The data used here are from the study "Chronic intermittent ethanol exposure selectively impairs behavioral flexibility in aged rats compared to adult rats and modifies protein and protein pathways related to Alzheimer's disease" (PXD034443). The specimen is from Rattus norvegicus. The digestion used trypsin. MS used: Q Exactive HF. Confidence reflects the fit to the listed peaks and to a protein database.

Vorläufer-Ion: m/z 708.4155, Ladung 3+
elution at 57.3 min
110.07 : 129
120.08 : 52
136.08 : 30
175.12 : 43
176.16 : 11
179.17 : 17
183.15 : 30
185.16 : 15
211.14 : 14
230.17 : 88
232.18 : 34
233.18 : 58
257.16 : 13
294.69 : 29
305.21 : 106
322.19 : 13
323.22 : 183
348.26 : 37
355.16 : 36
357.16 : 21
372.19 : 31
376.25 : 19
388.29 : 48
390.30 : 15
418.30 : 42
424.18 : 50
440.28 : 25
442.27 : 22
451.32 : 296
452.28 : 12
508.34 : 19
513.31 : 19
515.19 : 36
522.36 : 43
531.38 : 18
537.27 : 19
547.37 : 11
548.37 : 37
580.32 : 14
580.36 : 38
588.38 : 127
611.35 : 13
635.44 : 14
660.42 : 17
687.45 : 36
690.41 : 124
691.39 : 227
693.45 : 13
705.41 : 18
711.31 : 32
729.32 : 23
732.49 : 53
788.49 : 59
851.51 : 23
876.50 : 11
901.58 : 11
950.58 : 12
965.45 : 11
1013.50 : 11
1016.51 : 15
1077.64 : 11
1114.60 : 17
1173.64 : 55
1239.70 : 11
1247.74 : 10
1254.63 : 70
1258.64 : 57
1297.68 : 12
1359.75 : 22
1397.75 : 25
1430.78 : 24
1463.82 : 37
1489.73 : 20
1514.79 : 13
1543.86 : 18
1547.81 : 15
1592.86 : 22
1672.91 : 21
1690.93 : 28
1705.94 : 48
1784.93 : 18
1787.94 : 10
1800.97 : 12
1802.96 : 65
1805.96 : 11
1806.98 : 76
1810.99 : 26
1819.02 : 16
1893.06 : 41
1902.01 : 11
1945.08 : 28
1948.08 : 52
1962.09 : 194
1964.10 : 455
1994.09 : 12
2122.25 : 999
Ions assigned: y(1)+ +K(tmtpro) (451.32) | y(6)+ (1077.64) | y(8)+ +AV (1247.74) | y(10)+ +SE (1463.82) | y(11)+ +E (1592.86) | y(12)+ +L (1705.94) | b(1)+ +(tmtpro)-L (418.30) | b(2)+ +L (531.38) | b(3)+ +E (660.42) | b(5)+ +SE (876.50) | b(12)+ (1672.91) | y(9)-NH3+ (1359.75) | a(1)+ (390.30) | intact tag (305.21)
Peptide call: (tmtpro)-LLESEAVNENLRK(tmtpro)
Probability: 90%
Mods: a TMTpro tag on the N-terminus and a TMTpro tag on K13; Molecular formula: C80[13C]14H161N21[15N]4O29; Precursor error: +0.2 ppm; Explained intensity: 13%